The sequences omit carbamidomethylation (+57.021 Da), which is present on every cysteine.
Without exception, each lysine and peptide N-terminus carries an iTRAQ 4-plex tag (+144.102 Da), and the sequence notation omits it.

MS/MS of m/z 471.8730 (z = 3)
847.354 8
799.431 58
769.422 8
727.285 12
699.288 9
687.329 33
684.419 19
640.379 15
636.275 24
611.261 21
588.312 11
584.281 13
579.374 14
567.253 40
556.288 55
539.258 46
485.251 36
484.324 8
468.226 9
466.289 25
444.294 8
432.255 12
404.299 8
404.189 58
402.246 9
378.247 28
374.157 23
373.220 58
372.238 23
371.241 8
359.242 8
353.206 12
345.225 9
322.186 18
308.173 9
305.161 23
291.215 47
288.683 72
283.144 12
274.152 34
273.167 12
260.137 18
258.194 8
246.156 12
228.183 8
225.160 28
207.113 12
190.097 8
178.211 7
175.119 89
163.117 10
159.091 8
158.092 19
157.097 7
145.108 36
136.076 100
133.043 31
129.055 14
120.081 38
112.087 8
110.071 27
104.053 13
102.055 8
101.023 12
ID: DSGYCMAYFR
Confidence in the match: high
Modifications: only the fixed ones; Molecular formula: C59[13C]3H88N15[15N]O18S2; Monoisotopic mass: 1412.5975 Da; Precursor mass error: -0.2 ppm; Intensity explained: 47%; Bonds covered: 8 of 9; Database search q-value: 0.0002; Protein's organism: Mus musculus; Order taken from the database: S2-G3
Assignments:
- imm Y, 136.08
- y1, 175.12
- b3, 404.19
- y4, 556.29
- y4-NH3, 539.26
- b4, 567.25
- imm F, 120.08
- cleaved tag, 145.11
- y3, 485.25
- y5, 687.33
- imm C(cam), 133.04
- y2-NH3, 305.16
- y1-NH3, 158.09
- y2, 322.19
- b1, 260.14
- imm M, 104.05
- b5, 727.29
- a5, 699.29
- y3-NH3, 468.23
- imm R-NH3, 112.09
- y6, 847.35

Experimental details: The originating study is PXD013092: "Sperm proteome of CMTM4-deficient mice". The sample is from Mus musculus. Digestion protease: trypsin. The data come from Q Exactive.